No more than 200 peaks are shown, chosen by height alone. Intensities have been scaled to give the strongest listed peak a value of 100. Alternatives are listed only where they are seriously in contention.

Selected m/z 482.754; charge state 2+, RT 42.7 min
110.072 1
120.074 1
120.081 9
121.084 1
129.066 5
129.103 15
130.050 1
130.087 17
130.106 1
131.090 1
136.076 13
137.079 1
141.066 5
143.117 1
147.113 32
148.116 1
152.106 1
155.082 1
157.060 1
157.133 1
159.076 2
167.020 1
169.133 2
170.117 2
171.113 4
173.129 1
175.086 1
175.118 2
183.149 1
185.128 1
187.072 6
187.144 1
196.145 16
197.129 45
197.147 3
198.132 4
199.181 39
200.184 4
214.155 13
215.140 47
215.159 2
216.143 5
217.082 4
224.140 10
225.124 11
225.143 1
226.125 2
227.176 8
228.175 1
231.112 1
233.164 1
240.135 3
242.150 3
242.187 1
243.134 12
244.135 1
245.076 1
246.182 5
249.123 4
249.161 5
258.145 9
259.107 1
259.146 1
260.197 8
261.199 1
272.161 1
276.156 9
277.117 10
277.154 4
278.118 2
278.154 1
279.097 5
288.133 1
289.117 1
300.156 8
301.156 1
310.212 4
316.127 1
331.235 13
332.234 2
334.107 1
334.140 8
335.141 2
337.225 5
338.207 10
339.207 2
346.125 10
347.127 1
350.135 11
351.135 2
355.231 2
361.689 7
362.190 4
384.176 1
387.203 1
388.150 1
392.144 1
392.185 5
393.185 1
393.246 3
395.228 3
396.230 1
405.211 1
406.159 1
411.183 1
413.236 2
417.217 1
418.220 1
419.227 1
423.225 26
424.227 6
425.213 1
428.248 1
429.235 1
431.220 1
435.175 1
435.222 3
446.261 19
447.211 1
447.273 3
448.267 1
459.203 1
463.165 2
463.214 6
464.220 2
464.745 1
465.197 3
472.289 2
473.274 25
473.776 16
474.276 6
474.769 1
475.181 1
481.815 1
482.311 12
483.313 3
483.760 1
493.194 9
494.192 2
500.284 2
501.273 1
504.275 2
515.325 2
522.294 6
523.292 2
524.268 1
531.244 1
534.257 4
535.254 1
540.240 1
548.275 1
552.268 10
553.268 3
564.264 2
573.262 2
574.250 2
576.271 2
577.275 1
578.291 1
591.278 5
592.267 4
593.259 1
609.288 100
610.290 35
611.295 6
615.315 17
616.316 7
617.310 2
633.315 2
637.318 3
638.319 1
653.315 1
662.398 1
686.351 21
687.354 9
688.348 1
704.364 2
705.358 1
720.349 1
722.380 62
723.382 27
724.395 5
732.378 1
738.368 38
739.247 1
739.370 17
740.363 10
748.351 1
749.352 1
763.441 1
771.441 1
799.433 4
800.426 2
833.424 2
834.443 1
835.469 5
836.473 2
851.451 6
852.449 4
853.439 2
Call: Q(+0.98)LLGEFEK
Estimated probability: 0.95
Calculated mass: 963.4913 Da; Cleavages seen: 6 of 7; Protein match: Protein OS-9 (OS9, Q13438); Measured neutral mass: 963.493 Da
Peak assignments: y5 (609.29) | y6 (722.38) | a2 (215.14) | int(LL-CO) (199.18) | y5 iso1 (610.29) | y1 (147.11) | y6 iso1 (723.38) | y3 (423.23) | y1-NH3 (130.09) | y1-H2O (129.10) | b2 (243.13) | b2-H2O (225.12) | int(EF) (277.12) | y4 (552.27) | b3-H2O (338.21) | y2-H2O (258.15) | imm F (120.08) | y2 (276.16) | int(LGE) (300.16) | int(GEF) (334.14) | int(LL) (227.18) | y6(2+) (361.69) | int(GE) (187.07) | y3 iso1 (424.23) | y5 iso2 (611.30) | a2 iso1 (216.14) | y5-H2O (591.28) | int(LL-CO) iso1 (200.18) | int(LG) (171.11) | y6(2+) iso1 (362.19) | int(EF-CO) (249.12) | y5-NH3 (592.27) | y4-H2O (534.26) | y4 iso1 (553.27) | b4-H2O (395.23) | int(GE-CO) (159.08) | y6-H2O (704.36) | b4 (413.24) | b2-H2O iso1 (226.13) | int(EF) iso1 (278.12) | b3-H2O iso1 (339.21) | int(GEF) iso1 (335.14) | y1 iso1 (148.12) | int(EF-H2O) (259.11) | y1-NH3 iso1 (131.09) | int(LG-CO) (143.12) | b5-H2O (524.27) | b2 iso1 (244.14) | imm F iso1 (121.08) | y2-H2O iso1 (259.15) | b4-H2O iso1 (396.23) | y1-H2O iso1 (130.11) | y3-H2O (405.21) | int(EFE-H2O) (388.15) | int(EFE) (406.16)

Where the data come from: The sample comes from Homo sapiens. Enzyme: trypsin. The spectra were recorded with HCD fragmentation.